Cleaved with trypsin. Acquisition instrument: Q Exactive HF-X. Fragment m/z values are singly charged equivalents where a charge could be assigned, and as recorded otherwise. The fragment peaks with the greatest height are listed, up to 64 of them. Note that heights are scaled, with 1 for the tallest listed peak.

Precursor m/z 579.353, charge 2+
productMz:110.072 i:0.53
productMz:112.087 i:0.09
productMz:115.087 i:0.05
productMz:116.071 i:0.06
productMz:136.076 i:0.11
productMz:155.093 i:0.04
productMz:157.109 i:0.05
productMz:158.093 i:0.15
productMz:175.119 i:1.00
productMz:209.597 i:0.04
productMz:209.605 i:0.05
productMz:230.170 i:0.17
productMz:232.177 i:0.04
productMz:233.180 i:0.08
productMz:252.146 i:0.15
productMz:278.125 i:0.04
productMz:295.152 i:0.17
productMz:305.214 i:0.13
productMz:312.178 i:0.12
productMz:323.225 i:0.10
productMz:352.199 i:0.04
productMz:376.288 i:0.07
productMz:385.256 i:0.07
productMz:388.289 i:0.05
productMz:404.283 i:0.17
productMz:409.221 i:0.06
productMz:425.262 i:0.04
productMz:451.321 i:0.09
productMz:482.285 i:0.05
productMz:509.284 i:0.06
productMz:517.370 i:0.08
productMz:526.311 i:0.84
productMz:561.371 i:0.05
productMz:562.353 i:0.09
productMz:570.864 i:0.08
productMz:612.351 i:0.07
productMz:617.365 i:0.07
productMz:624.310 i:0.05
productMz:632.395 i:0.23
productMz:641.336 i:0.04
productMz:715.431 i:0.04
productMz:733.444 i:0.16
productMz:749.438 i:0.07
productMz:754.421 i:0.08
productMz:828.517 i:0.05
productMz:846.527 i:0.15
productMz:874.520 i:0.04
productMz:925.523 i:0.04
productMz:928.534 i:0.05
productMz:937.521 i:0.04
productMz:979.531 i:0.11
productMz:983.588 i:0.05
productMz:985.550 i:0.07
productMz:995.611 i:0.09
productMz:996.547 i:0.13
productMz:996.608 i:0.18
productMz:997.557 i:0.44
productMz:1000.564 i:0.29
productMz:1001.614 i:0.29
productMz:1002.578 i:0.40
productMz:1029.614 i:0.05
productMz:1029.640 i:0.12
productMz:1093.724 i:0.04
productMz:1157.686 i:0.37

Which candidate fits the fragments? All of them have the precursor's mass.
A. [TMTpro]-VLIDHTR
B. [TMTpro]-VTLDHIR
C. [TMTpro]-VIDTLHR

Best fit: C
Match counts for b and y ions: 6 for A, 6 for B and 12 for C.

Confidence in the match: very high, 99%
Ion assignments:
175.119  y1
526.311  y4
110.072  imm H
632.395  b3
295.152  y2-NH3
404.283  b1
733.444  b4
158.093  y1-NH3
846.527  b5
305.214  whole tag
312.178  y2
112.087  imm R-NH3
517.370  b2
754.421  y6
376.288  a1
509.284  y4-NH3
983.588  b6
828.517  b5-H2O
157.109  y1-H2O
624.310  y5-NH3
641.336  y5
425.262  y3
352.199  int. TLH
715.431  b4-H2O